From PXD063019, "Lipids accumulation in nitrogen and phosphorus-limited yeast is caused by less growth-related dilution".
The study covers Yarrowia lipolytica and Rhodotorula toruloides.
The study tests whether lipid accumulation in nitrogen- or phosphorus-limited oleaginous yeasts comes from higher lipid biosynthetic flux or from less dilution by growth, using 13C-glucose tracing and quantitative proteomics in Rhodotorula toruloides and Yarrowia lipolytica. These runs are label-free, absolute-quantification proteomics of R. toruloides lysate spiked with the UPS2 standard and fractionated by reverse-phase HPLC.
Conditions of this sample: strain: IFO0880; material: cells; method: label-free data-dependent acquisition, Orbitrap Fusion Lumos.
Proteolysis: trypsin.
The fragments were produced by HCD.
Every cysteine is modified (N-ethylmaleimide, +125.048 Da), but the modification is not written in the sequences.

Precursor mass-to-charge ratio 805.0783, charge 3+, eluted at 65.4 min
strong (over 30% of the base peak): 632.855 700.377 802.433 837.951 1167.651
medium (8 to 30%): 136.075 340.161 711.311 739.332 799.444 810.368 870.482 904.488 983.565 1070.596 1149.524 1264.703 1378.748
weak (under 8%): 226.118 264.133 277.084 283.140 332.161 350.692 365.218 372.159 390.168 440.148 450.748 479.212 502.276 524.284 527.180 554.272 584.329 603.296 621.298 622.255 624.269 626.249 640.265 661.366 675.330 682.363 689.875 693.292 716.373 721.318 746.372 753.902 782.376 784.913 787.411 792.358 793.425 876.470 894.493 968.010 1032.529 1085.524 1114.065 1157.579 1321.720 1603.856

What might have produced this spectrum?
1. VSYEM(+15.99)IAPQGGPPSIAVPTHFAK: 99%

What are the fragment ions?
immonium Y (136.075), internal PQ (226.118), internal EM(+15.99) (277.084), internal PQG (283.140), b3-H2O (332.161), internal PQGG (340.161), y6++ (350.692), y3 (365.218), internal EM(+15.99)I-H2O (372.159), internal EM(+15.99)I (390.168), internal YEM(+15.99) (440.148), b4 (479.212), y4 (502.276), internal SYEM(+15.99) (527.180), internal PTHFA (554.272), y11++ (584.329), b5 (626.249), y12++ (632.855), y13++ (661.366), b6-CH4SO (675.330), y6-H2O (682.363), y14++ (689.875), y6 (700.377), b6-H2O (721.318), b6 (739.332), b7-CH4SO (746.372), y15++ (753.902), a7 (782.376), b7-H2O (792.358), y16-H2O++ (793.425), y7 (799.444), y16++ (802.433), b7 (810.368), y17++ (837.951), y8 (870.482), y18++ (894.493), y19++ (968.010), y9 (983.565), y20++ (1032.529), y10 (1070.596), b11-CH4SO (1085.524), y21++ (1114.065), b11 (1149.524), y22++ (1157.579), y11 (1167.651), y12 (1264.703), y13 (1321.720), y14 (1378.748), y16 (1603.856)

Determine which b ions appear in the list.
b4, b5, b6, b7 and b11.